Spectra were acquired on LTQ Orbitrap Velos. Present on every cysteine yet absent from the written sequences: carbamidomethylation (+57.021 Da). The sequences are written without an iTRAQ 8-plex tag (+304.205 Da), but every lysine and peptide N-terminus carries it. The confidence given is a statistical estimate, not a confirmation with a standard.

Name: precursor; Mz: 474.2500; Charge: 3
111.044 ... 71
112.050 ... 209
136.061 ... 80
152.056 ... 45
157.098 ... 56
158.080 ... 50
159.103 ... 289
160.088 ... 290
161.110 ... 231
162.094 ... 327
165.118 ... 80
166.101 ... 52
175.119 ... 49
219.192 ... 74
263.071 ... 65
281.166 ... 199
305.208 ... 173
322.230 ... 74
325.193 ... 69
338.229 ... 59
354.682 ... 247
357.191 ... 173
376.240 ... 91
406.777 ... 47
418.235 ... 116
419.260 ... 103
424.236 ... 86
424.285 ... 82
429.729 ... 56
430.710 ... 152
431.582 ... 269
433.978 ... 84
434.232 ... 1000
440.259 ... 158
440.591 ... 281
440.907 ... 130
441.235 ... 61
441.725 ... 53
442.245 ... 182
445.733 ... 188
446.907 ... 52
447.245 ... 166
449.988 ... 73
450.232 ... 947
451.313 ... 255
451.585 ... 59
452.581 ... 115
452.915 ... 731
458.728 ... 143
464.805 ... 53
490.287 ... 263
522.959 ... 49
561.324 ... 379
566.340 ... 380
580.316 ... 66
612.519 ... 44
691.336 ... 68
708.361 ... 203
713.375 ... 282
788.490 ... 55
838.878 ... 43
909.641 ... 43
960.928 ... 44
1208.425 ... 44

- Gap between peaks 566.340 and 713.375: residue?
  The observed gap, 147.035, agrees with the residue mass of methionine (M) with oxidation, 147.035.

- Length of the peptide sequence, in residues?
  Its length is 7 residues.

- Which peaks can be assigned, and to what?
  305.208 [tag ion], 325.193 [y3-CH4SO++], 357.191 [y3++], 376.240 [b1], 430.710 [y4++], 451.313 [y1], 452.915 [precursor-CH4SO+++], 490.287 [b2], 561.324 [b3], 566.340 [y2], 691.336 [b4-NH3], 708.361 [b4], 713.375 [y3]

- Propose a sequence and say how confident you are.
  ANAM(ox)M(ox)DK (prob. 99%)

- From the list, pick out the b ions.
  b1, b2, b3 and b4.

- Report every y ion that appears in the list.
  y1, y2, y3 and y4.

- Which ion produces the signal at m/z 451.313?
  Ion y1 is the peak at m/z 451.313: the last residue (K), charge 1+.